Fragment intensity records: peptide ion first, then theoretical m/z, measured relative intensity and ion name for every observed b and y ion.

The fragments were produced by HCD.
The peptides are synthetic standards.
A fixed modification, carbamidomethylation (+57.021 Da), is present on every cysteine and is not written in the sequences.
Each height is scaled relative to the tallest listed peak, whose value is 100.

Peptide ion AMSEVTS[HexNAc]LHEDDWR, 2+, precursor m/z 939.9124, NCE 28
175.12 2 y1
203.08 4 b2
290.12 2 b3
361.20 45 y2
419.16 5 b4
476.23 5 y3
518.23 3 b5
580.27 2 b9^2+
591.25 3 y4
720.29 6 y5
838.87 100 y12^2+
857.35 14 y6
970.44 6 y7
1159.53 7 b9
1361.60 1 y9
1676.74 27 y12

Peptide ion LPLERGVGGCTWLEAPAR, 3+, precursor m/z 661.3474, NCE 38
172.11 2 y3^2+
175.12 24 y1
211.14 11 b2
246.16 3 y2
343.21 29 y3
414.25 87 y4
520.27 3 b10^2+
543.29 100 y5
609.37 4 b5
656.37 88 y6
666.39 2 b6
765.39 2 y14^2+
765.46 2 b7
822.48 3 b8
829.91 4 y15^2+
842.45 31 y7
879.50 7 b9
886.45 19 y16^2+
934.98 26 y17^2+
943.50 12 y8
1039.54 5 b10
1140.58 13 b11
1217.57 5 y11
1326.66 3 b12
1373.66 3 y13

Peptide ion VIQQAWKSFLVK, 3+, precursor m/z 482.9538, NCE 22
147.11 2 y1
213.16 14 b2
454.27 1 y7^2+
489.79 2 y8^2+
553.82 6 y9^2+
593.37 2 y5
617.85 100 y10^2+
674.39 39 y11^2+
978.58 1 y8

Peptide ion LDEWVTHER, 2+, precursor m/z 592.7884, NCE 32
175.12 18 y1
229.12 52 b2
271.64 3 y4^2+
304.16 13 y2
321.17 3 y5^2+
358.16 37 b3
414.21 16 y6^2+
441.22 25 y3
478.73 19 y7^2+
536.25 26 y8^2+
542.27 100 y4
544.24 12 b4
641.34 84 y5
643.31 3 b5
827.42 46 y6
956.46 26 y7
1071.49 23 y8

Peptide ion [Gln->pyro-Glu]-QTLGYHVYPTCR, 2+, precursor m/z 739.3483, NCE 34
175.12 15 y1
326.17 16 b3
335.15 5 y2
383.19 37 b4
436.20 5 y3
466.72 30 y7^2+
473.23 3 b8^2+
533.25 77 y4
546.26 4 b5
548.26 3 y8^2+
576.77 4 y9^2+
633.31 3 y10^2+
652.29 2 b11^2+
683.31 56 b6
696.31 100 y5
782.38 17 b7
795.38 57 y6
932.44 31 y7
945.45 8 b8
1095.50 3 y8
1152.53 5 y9

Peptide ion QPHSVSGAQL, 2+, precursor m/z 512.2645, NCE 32
132.10 66 y1
226.12 3 b2
260.16 18 y2
318.66 6 b6^2+
347.17 14 b7^2+
363.18 10 b3
382.69 23 b8^2+
446.72 4 b9^2+
450.21 14 b4
475.25 2 y5
549.28 11 b5
636.31 20 b6
693.33 57 b7
764.37 100 b8
892.43 22 b9

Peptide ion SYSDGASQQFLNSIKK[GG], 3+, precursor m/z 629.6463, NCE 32
131.08 2 y1^2+
251.10 56 b2
261.16 45 y1
338.13 11 b3
389.25 100 y2
453.16 3 b4
502.33 26 y3
510.18 7 b5
581.22 7 b6
589.37 49 y4
668.25 5 b7
703.41 98 y5
796.31 8 b8
816.49 68 y6
818.92 12 y14^2+
924.37 9 b9
963.56 54 y7
1091.62 22 y8
1219.68 7 y9
1306.71 10 y10

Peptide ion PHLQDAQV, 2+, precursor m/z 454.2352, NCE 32
118.09 40 y1
235.12 88 b2
238.63 6 b4^2+
246.14 5 y2
296.15 42 b5^2+
331.67 12 b6^2+
348.20 19 b3
476.26 26 b4
591.29 100 b5
662.33 54 b6
790.38 19 b7

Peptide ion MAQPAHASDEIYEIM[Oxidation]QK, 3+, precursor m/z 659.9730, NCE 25
147.11 2 y1
203.08 19 b2
275.17 2 y2
331.14 20 b3
354.17 1 b7^2+
414.20 34 y6^2+
422.21 15 y3
455.20 2 b9^2+
470.74 6 y7^2+
499.23 1 b5
519.72 33 b10^2+
535.29 30 y4
576.26 20 b11^2+
657.79 8 b12^2+
664.33 46 y5
707.33 2 b7
722.31 6 b13^2+
740.34 4 y12^2+
778.86 2 b14^2+
824.39 100 y14^2+
827.40 88 y6
888.42 16 y15^2+
923.94 35 y16^2+
940.48 9 y7
1038.43 49 b10
1069.52 2 y8
1151.52 32 b11
1271.58 2 y10

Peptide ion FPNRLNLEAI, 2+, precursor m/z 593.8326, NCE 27
132.10 34 y1
203.14 57 y2
245.13 5 b2
332.18 6 y3
371.70 13 b6^2+
414.75 8 y7^2+
428.25 18 b7^2+
445.27 2 y4
492.77 67 b8^2+
515.27 7 b4
520.30 20 y9^2+
528.29 44 b9^2+
628.36 8 b5
742.40 28 b6
828.49 7 y7
855.48 37 b7
942.54 17 y8
984.53 100 b8
1039.59 14 y9
1055.56 45 b9

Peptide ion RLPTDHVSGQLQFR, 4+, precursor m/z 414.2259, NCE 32
161.60 1 y2^2+
175.12 33 y1
270.19 9 b2
282.17 1 y4^2+
322.19 73 y2
360.69 100 b6^2+
410.23 32 b7^2+
450.25 77 y3
453.74 33 b8^2+
468.29 2 b4
482.25 50 b9^2+
546.28 31 b10^2+
563.33 22 y4
583.32 61 b5
602.83 2 b11^2+
720.38 34 b6
819.45 6 b7
963.50 4 b9

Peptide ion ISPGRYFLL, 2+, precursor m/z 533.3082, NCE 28
132.10 9 y1
201.12 20 b2
245.19 5 y2
411.22 4 b7^2+
433.25 100 y7^2+
467.76 1 b8^2+
476.77 7 y8^2+
555.32 1 y4
768.44 5 y6
821.43 9 b7
865.49 68 y7
934.51 6 b8
952.53 14 y8

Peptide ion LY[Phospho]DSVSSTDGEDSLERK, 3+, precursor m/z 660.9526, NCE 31
147.11 32 y1
303.21 27 y2
316.69 20 y5^2+
357.12 79 b2
374.20 11 y6^2+
432.26 11 y3
467.24 54 y8^2+
472.15 61 b3
524.75 22 y9^2+
545.34 11 y4
559.18 42 b4
575.27 19 y10^2+
618.79 35 y11^2+
632.37 41 y5
658.25 18 b5
662.30 100 y12^2+
711.84 41 y13^2+
745.28 9 b6
747.40 62 y6
755.35 43 y14^2+
812.87 93 y15^2+
876.44 31 y7
933.46 77 y8
934.38 64 y16^2+
1048.49 60 y9
1149.54 20 y10
1236.57 11 y11
1323.60 30 y12